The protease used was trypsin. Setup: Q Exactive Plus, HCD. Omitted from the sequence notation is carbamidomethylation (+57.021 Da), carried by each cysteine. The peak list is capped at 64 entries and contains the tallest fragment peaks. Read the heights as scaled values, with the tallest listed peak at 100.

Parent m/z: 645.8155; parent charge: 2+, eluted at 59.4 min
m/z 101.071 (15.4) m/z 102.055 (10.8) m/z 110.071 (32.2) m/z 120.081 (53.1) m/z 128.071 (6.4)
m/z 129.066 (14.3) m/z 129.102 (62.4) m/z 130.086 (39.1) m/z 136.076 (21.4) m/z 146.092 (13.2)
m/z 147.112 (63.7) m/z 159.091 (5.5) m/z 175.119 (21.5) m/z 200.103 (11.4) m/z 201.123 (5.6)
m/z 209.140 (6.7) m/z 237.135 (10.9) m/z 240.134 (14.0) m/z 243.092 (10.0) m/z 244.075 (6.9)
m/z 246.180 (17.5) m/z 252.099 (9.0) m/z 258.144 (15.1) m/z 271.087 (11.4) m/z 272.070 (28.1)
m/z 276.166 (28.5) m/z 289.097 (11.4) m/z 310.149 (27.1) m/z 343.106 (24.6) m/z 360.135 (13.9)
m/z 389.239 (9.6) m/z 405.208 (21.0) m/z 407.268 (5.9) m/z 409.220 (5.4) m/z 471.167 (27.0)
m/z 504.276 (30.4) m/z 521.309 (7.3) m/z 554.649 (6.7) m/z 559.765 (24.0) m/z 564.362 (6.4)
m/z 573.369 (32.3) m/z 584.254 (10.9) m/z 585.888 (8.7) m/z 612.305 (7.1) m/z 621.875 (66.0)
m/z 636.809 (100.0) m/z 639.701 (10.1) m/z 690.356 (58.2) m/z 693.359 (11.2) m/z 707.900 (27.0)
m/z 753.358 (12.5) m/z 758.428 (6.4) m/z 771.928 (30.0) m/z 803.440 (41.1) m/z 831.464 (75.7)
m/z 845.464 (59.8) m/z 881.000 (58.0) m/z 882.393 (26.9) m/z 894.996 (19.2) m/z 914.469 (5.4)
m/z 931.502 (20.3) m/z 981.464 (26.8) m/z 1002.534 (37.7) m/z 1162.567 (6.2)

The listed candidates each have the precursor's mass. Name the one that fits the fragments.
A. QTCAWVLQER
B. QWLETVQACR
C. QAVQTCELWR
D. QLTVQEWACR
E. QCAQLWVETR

Option E, QCAQLWVETR.

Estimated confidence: high
Annotated peaks: a1 = 101.071, E immonium = 102.055, W immonium = 159.091, y1 = 175.119, b2-18 = 271.087, b2-17 = 272.070, y2 = 276.166, b2 = 289.097, b3-17 = 343.106, b3 = 360.135, y3 = 405.208, b4-17 = 471.167, y4 = 504.276, b5-17 = 584.254, precursor-18^2 = 636.809, y5 = 690.356, y6 = 803.440, y7-17 = 914.469, y7 = 931.502, y8 = 1002.534, y9 = 1162.567